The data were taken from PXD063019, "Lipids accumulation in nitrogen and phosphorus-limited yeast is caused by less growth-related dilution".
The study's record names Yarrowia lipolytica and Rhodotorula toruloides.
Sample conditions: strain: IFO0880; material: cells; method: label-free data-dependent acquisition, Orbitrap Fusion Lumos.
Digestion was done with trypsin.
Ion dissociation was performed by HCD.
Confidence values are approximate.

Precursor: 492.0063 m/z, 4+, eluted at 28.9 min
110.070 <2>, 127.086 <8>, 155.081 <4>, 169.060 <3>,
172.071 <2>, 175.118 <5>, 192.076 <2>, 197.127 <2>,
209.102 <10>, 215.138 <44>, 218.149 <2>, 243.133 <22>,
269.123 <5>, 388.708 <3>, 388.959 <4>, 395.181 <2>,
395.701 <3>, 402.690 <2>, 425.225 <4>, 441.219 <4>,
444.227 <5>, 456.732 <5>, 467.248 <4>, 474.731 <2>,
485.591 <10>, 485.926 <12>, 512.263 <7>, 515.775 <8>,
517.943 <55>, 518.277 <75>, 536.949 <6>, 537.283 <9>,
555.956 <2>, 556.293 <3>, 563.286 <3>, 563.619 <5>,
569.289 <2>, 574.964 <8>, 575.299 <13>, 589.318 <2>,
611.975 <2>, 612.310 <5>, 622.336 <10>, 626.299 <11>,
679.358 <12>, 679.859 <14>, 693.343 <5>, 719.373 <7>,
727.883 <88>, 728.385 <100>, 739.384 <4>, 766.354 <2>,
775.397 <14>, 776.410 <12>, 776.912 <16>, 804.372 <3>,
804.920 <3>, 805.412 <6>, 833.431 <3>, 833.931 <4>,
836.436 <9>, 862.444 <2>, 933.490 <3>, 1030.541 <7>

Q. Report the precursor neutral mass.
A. Using (m/z − 1.00728) × 4, the mass is 1963.996 Da.

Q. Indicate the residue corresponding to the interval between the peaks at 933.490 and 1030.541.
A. Gap: 97.051 | Match: proline (P) | Residue mass: 97.053

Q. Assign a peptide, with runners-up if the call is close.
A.
1. LEGGGPPNGRPPPLNAHER: 99%

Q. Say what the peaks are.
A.
  728.385 y13(2+) M+1
  727.883 y13(2+)
  518.277 y14(3+) M+1
  517.943 y14(3+)
  215.138 a2
  243.133 b2
  776.912 y14(2+) M+1
  679.859 y12(2+) M+1
  575.299 y17(3+) M+1
  776.410 y14(2+)
  679.358 y12(2+)
  485.926 y13(3+) M+1
  626.299 y5
  485.591 y13(3+)
  209.102 internal-AH
  622.336 y11(2+)
  537.283 y15(3+) M+1
  836.436 y7
  515.775 y9(2+)
  574.964 y17(3+)
  127.086 internal-GP-CO
  1030.541 y9
  719.373 y13-NH3(2+)
  536.949 y15(3+)
  269.123 internal-PNG
  175.118 y1
  441.219 y3
  155.081 internal-GP
  467.248 y8(2+)
  833.931 y16(2+) M+1
  425.225 internal-PNGR
  739.384 y6
  804.920 y15(2+)
  933.490 y8
  556.293 y16(3+) M+1
  833.431 y16(2+)
  110.070 immonium H
  555.956 y16(3+)
  172.071 internal-NG

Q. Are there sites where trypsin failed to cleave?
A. There are none.